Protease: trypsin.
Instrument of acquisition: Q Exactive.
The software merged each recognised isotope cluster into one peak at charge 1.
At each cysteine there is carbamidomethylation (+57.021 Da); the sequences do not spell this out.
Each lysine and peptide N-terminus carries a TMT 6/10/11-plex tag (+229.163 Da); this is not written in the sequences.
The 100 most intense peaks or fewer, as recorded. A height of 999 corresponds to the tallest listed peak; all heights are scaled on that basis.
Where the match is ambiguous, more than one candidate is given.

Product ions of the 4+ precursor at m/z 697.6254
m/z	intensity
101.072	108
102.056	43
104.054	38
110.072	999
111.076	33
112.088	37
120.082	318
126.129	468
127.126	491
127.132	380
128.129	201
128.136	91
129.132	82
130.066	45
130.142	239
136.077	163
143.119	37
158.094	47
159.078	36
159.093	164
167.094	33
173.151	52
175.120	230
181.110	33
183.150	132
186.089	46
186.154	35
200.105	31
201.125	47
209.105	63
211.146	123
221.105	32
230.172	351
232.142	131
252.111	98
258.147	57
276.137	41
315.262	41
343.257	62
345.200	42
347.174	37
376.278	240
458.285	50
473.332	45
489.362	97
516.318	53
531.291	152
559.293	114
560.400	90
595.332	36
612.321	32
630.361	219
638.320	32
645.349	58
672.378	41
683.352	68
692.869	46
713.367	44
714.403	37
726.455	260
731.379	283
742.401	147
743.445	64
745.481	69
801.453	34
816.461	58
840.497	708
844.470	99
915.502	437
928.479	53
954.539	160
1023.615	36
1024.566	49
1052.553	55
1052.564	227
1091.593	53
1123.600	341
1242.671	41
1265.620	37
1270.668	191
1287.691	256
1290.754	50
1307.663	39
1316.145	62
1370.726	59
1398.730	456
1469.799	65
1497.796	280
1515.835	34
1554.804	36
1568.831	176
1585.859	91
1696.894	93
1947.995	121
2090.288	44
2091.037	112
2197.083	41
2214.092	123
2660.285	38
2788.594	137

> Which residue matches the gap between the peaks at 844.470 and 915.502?
The interval measures 71.032 and matches alanine (A), residue mass 71.037.

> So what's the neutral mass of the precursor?
2786.472 Da, calculated as (m/z − 1.00728) × 4.

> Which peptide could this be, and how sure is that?
IDADSIAHAFQVAQHNPLVGLEGR
Est. probability: 99%

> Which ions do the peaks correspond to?
y1 +R 175.12; y2 +G 232.14; y5 +GLE 531.29; y6 +V 630.36; y7 +L 743.45; y8 +P 840.50; y9 +N 954.54; y10 +H 1091.59; b1 +I 343.26; b2 +D 458.29; b5 +ADS 731.38; b6 +I 844.47; b7 +A 915.50; b8 +H 1052.55; b9 +A 1123.60; b10 +F 1270.67; b11 +Q 1398.73; b12 +V 1497.80; b13 +A 1568.83; b14 +Q 1696.89; b16 +HN 1948.00; y1-NH3 158.09; y17-NH3(2+) 928.48; b5-H2O 713.37; a1 315.26; a8 1024.57; a10 1242.67; a11 1370.73; a12 1469.80; AH-CO internal 181.11; PL-CO internal 183.15; AQ internal 200.11; SI internal 201.13; AH internal 209.11; PL internal 211.15; HN internal 252.11; FQ internal 276.14; AFQ internal 347.17; immonium Q 101.07; immonium E 102.06; immonium H 110.07; immonium R-NH3 112.09; immonium F 120.08; tag ion 230.17; tag reporter 126.13; tag reporter 127.13; tag reporter 127.13; tag reporter 128.13; tag reporter 128.14; tag reporter 129.13; tag reporter 130.14; immonium H iso1 111.08